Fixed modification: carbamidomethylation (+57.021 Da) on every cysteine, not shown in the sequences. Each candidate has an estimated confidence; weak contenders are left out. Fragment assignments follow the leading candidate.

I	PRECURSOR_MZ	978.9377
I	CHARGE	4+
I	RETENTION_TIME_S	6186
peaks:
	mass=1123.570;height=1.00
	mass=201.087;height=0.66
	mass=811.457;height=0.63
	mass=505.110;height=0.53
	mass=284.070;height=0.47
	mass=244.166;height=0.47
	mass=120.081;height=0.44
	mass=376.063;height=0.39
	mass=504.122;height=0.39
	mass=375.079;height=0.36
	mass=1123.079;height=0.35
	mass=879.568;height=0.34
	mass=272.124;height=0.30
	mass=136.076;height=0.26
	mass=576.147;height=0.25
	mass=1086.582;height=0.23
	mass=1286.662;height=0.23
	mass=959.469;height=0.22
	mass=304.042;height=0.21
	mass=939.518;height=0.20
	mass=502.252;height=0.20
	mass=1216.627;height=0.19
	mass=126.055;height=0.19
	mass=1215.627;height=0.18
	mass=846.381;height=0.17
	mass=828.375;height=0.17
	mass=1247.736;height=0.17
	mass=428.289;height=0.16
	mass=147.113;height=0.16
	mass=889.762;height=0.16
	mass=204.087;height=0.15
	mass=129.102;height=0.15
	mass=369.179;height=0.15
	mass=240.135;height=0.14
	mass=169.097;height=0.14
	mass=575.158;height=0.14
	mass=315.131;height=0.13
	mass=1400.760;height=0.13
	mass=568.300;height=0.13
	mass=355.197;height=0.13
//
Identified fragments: 147.113 y1 +K; 428.289 y4 +PAI; 879.568 y8; 1247.736 y12; 129.102 y1-18; 120.081 Imm-F; 136.076 Imm-Y
Top hit: FEECCQENTPM(ox)NIFMCTYFM(ox)PAAEPLQLPAIK [speculative]; FEECCQENTPMNIFM(ox)CTYFM(ox)PAAEPLQLPAIK [speculative]; FEECCQENTPM(ox)NIFM(ox)CTYFMPAAEPLQLPAIK [speculative]
Localization is not certain.

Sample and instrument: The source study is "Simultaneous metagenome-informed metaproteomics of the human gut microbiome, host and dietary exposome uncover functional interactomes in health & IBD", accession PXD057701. Species in the dataset: Homo sapiens and Mus musculus. The digest was prepared with trypsin. MS2 fragmentation method: HCD.